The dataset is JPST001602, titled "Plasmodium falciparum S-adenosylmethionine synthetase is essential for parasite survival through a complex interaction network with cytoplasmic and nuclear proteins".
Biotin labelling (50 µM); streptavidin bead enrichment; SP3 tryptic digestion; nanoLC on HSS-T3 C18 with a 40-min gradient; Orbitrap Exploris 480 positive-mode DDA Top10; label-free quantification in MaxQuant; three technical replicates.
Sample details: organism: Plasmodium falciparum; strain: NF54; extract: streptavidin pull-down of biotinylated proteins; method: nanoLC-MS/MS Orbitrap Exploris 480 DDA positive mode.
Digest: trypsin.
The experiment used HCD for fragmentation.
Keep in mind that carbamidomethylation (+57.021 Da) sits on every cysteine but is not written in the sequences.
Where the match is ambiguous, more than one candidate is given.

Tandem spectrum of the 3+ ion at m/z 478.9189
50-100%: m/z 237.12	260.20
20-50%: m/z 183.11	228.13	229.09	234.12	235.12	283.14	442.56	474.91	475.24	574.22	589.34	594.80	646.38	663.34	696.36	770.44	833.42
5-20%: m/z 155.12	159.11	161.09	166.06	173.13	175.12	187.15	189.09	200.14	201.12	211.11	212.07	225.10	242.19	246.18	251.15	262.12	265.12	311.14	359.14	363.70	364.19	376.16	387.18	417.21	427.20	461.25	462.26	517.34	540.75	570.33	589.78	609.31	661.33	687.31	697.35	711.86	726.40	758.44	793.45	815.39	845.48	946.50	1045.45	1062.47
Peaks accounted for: 200.14 a2, 211.11 b2-NH3, 228.13 b2, 242.19 y2-H2O, 260.20 y2, 376.16 int. NNF, 417.21 y7++, 462.26 y4, 661.33 y11++, 696.36 y6, 833.42 y7, 946.50 y8
Shortlist: {"LNNFIHSFSDIK": "99%"}
Explained intensity: 24% | Precursor neutral mass: 1433.735 Da | Residues the ladder does not order: N3-F4, S7-F8, S9-D10, I11-K12